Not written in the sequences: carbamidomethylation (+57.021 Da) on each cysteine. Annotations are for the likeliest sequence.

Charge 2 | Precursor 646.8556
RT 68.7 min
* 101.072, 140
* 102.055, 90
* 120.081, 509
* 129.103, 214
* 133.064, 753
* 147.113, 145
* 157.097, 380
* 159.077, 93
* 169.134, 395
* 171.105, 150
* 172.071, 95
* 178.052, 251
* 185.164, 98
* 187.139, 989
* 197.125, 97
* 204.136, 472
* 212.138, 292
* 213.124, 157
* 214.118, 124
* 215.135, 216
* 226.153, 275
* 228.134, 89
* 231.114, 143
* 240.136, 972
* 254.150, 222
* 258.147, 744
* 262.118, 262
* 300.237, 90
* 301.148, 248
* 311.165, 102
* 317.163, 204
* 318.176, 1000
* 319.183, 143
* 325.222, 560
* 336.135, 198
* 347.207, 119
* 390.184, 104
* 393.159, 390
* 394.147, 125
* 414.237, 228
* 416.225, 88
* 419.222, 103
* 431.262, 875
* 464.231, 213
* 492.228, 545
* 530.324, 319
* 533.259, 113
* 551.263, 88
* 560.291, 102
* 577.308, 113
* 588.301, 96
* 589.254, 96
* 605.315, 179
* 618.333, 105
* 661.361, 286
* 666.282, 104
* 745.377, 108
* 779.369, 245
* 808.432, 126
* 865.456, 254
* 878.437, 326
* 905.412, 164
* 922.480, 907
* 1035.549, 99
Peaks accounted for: Imm-F at 120.081; a2 at 129.103; y1 at 147.113; b2 at 157.097; int. GT at 159.077; int. NG at 172.071; y2 at 204.136; int. IN at 228.134; int. MV at 231.114; b3-H2O at 240.136; b3 at 258.147; int. GGF at 262.118; y3-NH3 at 301.148; y3 at 318.176; int. GFM at 336.135; int. GGFM at 393.159; y4-NH3 at 414.237; y4 at 431.262; y5 at 530.324; y11-NH3++ at 560.291; y6 at 661.361; b8-H2O at 745.377; y7 at 808.432; y8 at 865.456; y9 at 922.480; y10 at 1035.549
Likeliest peptide: VGTIGGFMVINGK
Certainty: 99%
Also possible: -
Calculated monoisotopic mass: 1291.6958 Da; Error: +0.6 ppm; Share of listed intensity explained: 53%; Bond coverage: 11 of 12; Organism: Streptococcus pneumoniae; Neutral mass: 1291.697 Da

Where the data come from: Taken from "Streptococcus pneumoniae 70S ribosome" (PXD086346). Species sampled: Streptococcus pneumoniae TIGR4. Sample details: strain: TIGR4; material: purified 70S ribosome; extract: in-gel trypsin digest, three gel slices. The peptides come from proteins digested with trypsin. Source instrument: Q Exactive HF.